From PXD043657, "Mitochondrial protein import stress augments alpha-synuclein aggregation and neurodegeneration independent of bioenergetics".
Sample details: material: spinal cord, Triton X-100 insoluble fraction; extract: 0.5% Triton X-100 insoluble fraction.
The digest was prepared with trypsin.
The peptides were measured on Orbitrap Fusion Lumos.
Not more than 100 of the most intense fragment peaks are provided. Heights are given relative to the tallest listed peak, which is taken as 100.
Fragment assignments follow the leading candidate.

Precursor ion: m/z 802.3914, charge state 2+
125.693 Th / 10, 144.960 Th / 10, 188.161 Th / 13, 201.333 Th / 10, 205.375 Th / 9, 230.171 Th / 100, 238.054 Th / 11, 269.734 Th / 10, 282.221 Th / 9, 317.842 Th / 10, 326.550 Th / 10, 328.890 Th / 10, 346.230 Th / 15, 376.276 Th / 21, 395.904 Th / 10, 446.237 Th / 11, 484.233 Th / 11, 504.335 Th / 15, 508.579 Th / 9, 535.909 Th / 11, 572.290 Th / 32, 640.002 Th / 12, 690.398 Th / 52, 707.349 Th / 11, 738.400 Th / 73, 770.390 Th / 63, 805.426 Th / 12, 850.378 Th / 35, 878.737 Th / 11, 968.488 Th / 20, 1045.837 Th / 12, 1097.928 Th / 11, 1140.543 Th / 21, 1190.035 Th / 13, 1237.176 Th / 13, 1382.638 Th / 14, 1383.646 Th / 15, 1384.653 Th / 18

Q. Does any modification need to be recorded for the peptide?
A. Yes; a TMT 6/10/11-plex tag on the N-terminus, oxidation on M1, deamidation on N6 and a TMT 6/10/11-plex tag on K10.

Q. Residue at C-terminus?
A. Lysine, K.

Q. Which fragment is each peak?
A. 376.276 -> y1 | 504.335 -> y2 | 690.398 -> y4 | 805.426 -> y5 | 968.488 -> y6 | 1140.543 -> y8 | 572.290 -> b4-CH4SO | 850.378 -> b6-CH4SO | 770.390 -> precursor-CH4SO++ | 230.171 -> whole tag

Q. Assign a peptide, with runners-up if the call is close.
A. [TMT6plex]-M[Oxidation]SGDYN[Deamidated]GEQK[TMT6plex]
Confidence: 0.99

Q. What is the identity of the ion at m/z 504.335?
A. The annotation at m/z 504.335 is y2, which stands for the last 2 residues (QK), charge 1+.

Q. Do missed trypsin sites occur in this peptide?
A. Count: 0.

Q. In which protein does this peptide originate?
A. Inactive phospholipase C-like protein 1 (Plcl1, Q3USB7), residues 569 to 578.